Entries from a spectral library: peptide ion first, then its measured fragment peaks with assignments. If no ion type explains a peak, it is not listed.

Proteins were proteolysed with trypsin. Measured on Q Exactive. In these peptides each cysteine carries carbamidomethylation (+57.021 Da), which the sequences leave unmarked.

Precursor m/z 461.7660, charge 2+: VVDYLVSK
129.102[166] <y(1)-H2O>
130.086[74] <y(1)-NH3>
136.075[171] <imm Y>
147.113[155] <y(1)>
171.149[1000] <a(2)>
199.144[185] <b(2)>
216.134[79] <y(2)-H2O>
234.145[343] <y(2)>
300.190[26] <internal LVS>
314.171[35] <b(3)>
333.213[245] <y(3)>
378.165[102] <internal VDY>
392.181[496] <internal DYL>
446.299[74] <y(4)>
491.251[154] <internal VDYL>
609.360[132] <y(5)>
724.388[473] <y(6)>
823.456[198] <y(7)>
ID confidence: 99%